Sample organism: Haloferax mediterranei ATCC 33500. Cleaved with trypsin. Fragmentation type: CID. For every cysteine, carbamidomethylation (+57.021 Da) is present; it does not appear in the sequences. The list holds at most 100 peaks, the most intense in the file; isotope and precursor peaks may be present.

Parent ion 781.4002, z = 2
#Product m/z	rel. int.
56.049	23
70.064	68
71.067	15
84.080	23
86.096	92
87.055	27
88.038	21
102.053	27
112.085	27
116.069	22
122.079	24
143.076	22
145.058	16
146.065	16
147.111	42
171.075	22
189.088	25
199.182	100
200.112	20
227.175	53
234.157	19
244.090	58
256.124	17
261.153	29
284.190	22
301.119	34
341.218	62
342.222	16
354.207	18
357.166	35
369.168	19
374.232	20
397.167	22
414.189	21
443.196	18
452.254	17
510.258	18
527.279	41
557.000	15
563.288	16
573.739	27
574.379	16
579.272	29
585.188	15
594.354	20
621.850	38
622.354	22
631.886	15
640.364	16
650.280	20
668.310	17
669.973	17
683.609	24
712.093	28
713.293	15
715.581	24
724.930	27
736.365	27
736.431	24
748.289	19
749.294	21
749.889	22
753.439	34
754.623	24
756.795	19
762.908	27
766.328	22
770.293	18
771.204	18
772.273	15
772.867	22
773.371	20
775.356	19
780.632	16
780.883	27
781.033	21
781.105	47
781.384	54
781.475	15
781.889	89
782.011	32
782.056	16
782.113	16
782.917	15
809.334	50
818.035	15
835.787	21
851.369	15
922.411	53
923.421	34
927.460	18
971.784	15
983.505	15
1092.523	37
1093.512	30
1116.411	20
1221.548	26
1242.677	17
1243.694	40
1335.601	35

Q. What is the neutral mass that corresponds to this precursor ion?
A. Multiplying (m/z − 1.00728) by 2 gives a neutral mass of 1560.786 Da.

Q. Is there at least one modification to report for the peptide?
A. None to report.

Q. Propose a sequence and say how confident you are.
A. LINEGLLDDMCIR
Conf.: 90%
Could also be: -

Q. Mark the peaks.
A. 86.096 is imm. L/I, 87.055 is imm. N, 88.038 is imm. D, 102.053 is imm. E, 199.182 is a_2, 227.175 is b_2, 341.218 is b_3, 342.222 is b_3+i, 452.254 is b_4-H2O, 510.258 is b_5-NH3, 527.279 is b_5, 579.272 is y_4, 640.364 is b_6, 668.310 is y_11^2, 736.431 is b_7-NH3, 753.439 is b_7, 772.867 is prec-NH3^2, 773.371 is prec-NH3^2+i, 781.384 is prec^2, 781.889 is prec^2+i, 809.334 is y_6, 922.411 is y_7, 923.421 is y_7+i, 983.505 is b_9, 1092.523 is y_9, 1221.548 is y_10, 1335.601 is y_11

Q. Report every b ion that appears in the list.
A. b2, b3, b5, b6, b7 and b9.